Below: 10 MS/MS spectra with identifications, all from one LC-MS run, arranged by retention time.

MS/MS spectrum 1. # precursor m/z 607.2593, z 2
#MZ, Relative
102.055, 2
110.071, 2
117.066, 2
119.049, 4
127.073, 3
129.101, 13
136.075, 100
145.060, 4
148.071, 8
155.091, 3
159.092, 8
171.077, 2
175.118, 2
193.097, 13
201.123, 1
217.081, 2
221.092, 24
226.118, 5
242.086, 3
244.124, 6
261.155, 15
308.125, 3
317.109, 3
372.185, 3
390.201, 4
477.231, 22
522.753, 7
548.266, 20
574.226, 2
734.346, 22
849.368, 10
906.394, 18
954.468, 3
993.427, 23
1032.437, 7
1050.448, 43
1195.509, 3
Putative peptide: YGSGDWASENK
Assignment confidence: 0.99
Assigned peaks:
- 261.155: y2 +NK
- 390.201: y3 +E
- 477.231: y4 +S
- 548.266: y5 +A
- 734.346: y6 +W
- 849.368: y7 +D
- 906.394: y8 +G
- 993.427: y9 +S
- 1050.448: y10 +G
- 221.092: b2 +YG
- 308.125: b3 +S
- 129.101: y1-H2O
- 372.185: y3-H2O
- 1032.437: y10-H2O
- 193.097: a2
- 117.066: internal GS-CO
- 145.060: internal GS
- 217.081: internal SE
- 317.109: internal GSGD
- 102.055: imm. E
- 136.075: imm. Y
- 159.092: imm. W

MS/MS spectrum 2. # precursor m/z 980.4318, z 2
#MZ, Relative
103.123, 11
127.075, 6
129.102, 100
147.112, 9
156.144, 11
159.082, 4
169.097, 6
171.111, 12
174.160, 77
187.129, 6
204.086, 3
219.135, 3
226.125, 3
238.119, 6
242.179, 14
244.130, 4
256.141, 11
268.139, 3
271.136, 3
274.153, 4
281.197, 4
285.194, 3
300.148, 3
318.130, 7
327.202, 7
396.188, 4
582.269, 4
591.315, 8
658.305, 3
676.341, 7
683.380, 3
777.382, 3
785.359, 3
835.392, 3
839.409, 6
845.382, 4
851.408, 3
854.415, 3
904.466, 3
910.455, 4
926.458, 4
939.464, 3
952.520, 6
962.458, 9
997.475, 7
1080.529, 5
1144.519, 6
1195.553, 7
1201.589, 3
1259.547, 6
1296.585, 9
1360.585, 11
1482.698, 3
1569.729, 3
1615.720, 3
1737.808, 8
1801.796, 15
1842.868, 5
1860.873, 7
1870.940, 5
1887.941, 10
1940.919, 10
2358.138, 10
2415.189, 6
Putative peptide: GTPASWTDM(+15.99)SAYSGHTFK
Assignment confidence: 0.99
Assigned peaks:
- 147.112: y1 +K
- 676.341: y6
- 839.409: y7 +Y
- 910.455: y8 +A
- 997.475: y9 +S
- 1144.519: y10 +M(+15.99)
- 1259.547: y11 +D
- 1360.585: y12 +T
- 1801.796: y16
- 129.102: y1-H2O
- 1195.553: y11-CH4SO
- 1296.585: y12-CH4SO
- 1615.720: y14-H2O
- 238.119: b3-H2O
- 396.188: b5-H2O
- 582.269: b6-H2O

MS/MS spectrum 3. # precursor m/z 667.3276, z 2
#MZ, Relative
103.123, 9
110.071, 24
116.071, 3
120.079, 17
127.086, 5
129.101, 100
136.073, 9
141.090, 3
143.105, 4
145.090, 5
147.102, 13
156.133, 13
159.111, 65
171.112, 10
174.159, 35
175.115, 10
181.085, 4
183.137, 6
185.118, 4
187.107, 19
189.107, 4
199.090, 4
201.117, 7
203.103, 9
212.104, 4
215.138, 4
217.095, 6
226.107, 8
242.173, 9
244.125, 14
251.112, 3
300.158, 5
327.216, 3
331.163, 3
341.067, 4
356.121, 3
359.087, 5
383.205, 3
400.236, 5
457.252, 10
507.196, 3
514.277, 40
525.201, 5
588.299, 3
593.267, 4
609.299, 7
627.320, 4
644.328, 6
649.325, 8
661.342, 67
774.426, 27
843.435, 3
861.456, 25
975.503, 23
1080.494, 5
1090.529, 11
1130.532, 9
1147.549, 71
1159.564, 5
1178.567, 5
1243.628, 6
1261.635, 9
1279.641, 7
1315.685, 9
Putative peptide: SVGDNSLFGGPQR
Assignment confidence: 0.99
Assigned peaks:
- 400.236: y3 +PQR
- 457.252: y4 +G
- 514.277: y5 +G
- 661.342: y6 +F
- 774.426: y7 +L
- 861.456: y8 +S
- 975.503: y9 +N
- 1090.529: y10 +D
- 1147.549: y11 +G
- 187.107: b2 +SV
- 244.125: b3 +G
- 383.205: y3-NH3
- 843.435: y8-H2O
- 1130.532: y11-NH3
- 159.111: a2
- 212.104: internal GGP
- 120.079: imm. F

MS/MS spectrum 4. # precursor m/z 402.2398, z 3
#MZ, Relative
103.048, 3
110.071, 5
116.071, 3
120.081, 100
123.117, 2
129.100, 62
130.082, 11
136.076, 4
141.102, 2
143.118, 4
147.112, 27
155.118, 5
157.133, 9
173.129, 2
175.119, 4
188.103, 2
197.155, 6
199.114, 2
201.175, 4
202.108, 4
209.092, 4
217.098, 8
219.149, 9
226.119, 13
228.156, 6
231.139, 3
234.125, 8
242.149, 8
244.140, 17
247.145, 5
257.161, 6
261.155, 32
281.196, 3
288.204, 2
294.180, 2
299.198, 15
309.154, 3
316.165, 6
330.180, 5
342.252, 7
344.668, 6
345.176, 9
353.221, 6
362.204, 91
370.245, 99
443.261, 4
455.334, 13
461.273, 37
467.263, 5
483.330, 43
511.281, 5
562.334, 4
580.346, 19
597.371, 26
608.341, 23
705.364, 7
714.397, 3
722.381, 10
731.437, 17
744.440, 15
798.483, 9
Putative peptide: KGIAINFVTNK
Assignment confidence: 0.99
Assigned peaks:
- 147.112: y1 +K
- 261.155: y2 +N
- 362.204: y3 +T
- 461.273: y4 +V
- 231.139: y4(2+)
- 608.341: y5 +F
- 722.381: y6 +N
- 370.245: b4
- 483.330: b5 +I
- 597.371: b6 +N
- 744.440: b7 +F
- 345.176: y3-NH3
- 443.261: y4-H2O
- 705.364: y6-NH3
- 281.196: b3-H2O
- 141.102: b3-H2O(2+)
- 353.221: b4-NH3
- 580.346: b6-NH3
- 342.252: a4
- 455.334: a5
- 219.149: internal FV-CO
- 242.149: internal GIA
- 247.145: internal FV
- 120.081: imm. F

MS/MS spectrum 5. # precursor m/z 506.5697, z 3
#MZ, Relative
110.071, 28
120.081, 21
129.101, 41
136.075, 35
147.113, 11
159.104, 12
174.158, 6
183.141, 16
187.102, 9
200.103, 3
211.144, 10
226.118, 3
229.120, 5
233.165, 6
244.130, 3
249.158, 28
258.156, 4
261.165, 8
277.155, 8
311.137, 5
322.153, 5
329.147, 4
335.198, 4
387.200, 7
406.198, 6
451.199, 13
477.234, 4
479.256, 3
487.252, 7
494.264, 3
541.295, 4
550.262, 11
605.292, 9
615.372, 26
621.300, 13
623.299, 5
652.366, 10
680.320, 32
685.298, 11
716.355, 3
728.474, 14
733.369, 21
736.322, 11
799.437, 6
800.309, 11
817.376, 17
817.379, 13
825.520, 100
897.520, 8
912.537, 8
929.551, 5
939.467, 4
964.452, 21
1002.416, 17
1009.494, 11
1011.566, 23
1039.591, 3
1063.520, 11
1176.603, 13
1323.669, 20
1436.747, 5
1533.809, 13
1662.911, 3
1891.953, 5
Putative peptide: YIEAQLDAYEM(+15.99)R
Assignment confidence: 0.99
Assigned peaks:
- 322.153: y2 +M(+15.99)R
- 451.199: y3 +E
- 685.298: y5 +AY
- 277.155: b2 +YI
- 406.198: b3 +E
- 477.234: b4 +A
- 605.292: b5 +Q
- 258.156: y2-CH4SO
- 387.200: y3-CH4SO
- 550.262: y4-CH4SO
- 621.300: y5-CH4SO
- 736.322: y6-CH4SO
- 249.158: a2
- 136.075: imm. Y
Likely also present: KDDKPLFLVFHGGSGSSTK/4 at m/z 505.77, with y1 147.113, b2 244.130, b4 487.252, y7 623.299, y8 680.320, y9 817.379, y10 964.452, y11 1063.520, y12 1176.603, y13 1323.669, y14 1436.747, y15 1533.809, y18 1891.953

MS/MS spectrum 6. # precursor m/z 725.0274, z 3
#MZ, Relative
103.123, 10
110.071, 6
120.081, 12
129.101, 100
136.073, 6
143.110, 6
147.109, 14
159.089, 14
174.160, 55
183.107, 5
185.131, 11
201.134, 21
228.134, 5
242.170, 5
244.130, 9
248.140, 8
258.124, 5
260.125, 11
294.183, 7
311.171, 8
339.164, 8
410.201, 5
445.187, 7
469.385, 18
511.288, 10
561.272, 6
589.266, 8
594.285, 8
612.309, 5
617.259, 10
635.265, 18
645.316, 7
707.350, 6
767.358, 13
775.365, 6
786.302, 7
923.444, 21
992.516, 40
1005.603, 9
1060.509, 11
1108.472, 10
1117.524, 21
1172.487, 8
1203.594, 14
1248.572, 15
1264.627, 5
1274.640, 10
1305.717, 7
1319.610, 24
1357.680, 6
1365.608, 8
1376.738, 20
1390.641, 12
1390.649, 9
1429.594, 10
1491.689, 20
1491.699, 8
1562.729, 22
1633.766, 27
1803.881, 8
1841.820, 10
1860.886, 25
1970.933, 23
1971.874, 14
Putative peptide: LAQGGLAATAAMGHGVTEDQFK
Assignment confidence: 0.99
Assigned peaks:
- 294.183: y2 +FK
- 767.358: y6
- 923.444: y8 +GV
- 1060.509: y9 +H
- 1117.524: y10 +G
- 1248.572: y11 +M
- 1319.610: y12 +A
- 1390.641: y13 +A
- 1491.689: y14 +T
- 1562.729: y15 +A
- 1633.766: y16 +A
- 1803.881: y18 +GL
- 1860.886: y19 +G
- 185.131: b2 +LA
- 129.101: y1-H2O
- 1970.933: y20-H2O
- 410.201: b5-NH3
- 645.316: b15-H2O(2+)
- 228.134: internal GGL
- 244.130: internal AAT
- 110.071: imm. H
- 120.081: imm. F

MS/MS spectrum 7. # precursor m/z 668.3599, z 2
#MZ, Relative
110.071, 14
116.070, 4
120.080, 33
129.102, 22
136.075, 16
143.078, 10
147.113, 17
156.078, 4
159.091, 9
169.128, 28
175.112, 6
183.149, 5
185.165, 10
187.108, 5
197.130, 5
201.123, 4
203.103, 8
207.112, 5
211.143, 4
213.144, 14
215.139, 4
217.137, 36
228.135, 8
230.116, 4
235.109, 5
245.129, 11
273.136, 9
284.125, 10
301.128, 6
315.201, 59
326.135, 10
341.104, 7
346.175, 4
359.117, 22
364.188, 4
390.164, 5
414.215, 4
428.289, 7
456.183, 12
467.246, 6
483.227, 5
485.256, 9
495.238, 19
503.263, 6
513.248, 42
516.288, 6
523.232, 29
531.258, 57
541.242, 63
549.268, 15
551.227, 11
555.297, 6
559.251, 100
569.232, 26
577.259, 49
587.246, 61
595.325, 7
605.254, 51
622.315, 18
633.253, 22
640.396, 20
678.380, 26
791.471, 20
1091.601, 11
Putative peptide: IMNWLSYIPAK
Assignment confidence: 0.99
Assigned peaks:
- 147.113: y1 +K
- 315.201: y3 +PA
- 428.289: y4 +I
- 678.380: y6 +SY
- 791.471: y7 +L
- 1091.601: y9 +NW
- 245.129: b2 +IM
- 129.102: y1-H2O
- 201.123: y2-NH3
- 217.137: a2
- 136.075: imm. Y
- 159.091: imm. W

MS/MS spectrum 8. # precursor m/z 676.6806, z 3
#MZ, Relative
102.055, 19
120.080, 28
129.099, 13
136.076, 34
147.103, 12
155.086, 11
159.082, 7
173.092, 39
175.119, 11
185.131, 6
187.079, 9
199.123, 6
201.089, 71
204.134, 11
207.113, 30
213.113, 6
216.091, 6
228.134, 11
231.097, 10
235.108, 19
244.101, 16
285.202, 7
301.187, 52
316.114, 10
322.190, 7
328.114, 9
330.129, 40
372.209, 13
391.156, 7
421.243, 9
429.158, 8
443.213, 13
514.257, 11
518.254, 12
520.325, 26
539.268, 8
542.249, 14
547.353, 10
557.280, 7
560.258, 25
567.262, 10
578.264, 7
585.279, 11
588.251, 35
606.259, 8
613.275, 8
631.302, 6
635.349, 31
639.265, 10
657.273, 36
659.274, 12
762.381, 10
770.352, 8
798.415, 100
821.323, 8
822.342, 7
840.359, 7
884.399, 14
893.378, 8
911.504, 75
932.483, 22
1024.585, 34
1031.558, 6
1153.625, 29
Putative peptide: INPDDTIDIVGLNEFAPGK
Assignment confidence: 0.90
Assigned peaks:
- 204.134: y2 +GK
- 301.187: y3 +P
- 762.381: y7
- 932.483: y9 +GL
- 1031.558: y10 +V
- 228.134: b2 +IN
- 884.399: b8
- 631.302: y6-NH3
- 639.265: b6-NH3
- 102.055: imm. E
- 120.080: imm. F
Likely also present: AEELLYDVVFR/2 at m/z 677.35, with y1 175.119, b2 201.089, y2 322.190, b3 330.129, b4 443.213, y4 520.325, y5 635.349, y6 798.415, y7 911.504, y8 1024.585, y9 1153.625

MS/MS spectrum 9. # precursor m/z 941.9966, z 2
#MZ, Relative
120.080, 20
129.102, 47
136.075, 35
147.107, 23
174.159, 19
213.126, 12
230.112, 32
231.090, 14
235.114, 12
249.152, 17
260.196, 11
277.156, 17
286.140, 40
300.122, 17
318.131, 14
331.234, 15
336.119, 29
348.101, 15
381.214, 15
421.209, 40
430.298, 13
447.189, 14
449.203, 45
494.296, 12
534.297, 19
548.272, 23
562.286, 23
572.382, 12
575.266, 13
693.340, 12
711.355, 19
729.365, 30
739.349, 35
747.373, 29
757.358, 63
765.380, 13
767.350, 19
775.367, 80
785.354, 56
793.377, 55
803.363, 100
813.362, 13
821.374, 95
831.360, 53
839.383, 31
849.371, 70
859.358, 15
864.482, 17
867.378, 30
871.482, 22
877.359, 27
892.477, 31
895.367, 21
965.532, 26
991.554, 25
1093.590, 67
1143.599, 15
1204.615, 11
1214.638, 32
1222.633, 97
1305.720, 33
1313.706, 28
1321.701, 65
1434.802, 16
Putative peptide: TESFISNLVNQGVIYAK
Assignment confidence: 0.90
Assigned peaks:
- 381.214: y3 +YAK
- 494.296: y4 +I
- 892.477: y8
- 991.554: y9 +V
- 1305.720: y12 +SNL
- 318.131: b3 +TES
- 129.102: y1-H2O
- 300.122: b3-H2O
- 447.189: b4-H2O
- 120.080: imm. F
- 136.075: imm. Y

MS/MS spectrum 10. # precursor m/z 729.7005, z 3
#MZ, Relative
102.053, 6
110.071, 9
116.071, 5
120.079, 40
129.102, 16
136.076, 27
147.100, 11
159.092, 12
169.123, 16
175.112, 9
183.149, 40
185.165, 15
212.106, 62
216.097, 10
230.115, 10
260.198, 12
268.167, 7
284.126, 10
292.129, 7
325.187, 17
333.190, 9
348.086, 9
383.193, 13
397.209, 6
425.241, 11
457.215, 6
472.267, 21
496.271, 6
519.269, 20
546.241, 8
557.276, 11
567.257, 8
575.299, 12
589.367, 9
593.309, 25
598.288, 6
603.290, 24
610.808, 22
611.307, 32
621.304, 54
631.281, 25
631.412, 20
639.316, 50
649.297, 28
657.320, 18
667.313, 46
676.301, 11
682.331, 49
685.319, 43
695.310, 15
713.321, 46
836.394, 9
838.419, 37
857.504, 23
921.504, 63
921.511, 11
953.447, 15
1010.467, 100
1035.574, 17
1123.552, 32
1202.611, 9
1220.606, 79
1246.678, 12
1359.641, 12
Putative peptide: FSQSLGYALPIGDGVYWASR
Assignment confidence: 0.90
Assigned peaks:
- 333.190: y3 +ASR
- 519.269: y4 +W
- 682.331: y5 +Y
- 838.419: y7 +GV
- 953.447: y8 +D
- 1010.467: y9 +G
- 1123.552: y10 +I
- 1220.606: y11 +P
- 610.808: y11(2+)
- 1202.611: y11-H2O
- 836.394: b8-H2O
- 268.167: internal PIG
- 292.129: internal GYA
- 383.193: internal PIGD
- 120.079: imm. F
- 136.076: imm. Y
- 159.092: imm. W
- 611.307: y11(2+) M+1

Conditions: The enzyme used for digestion was trypsin.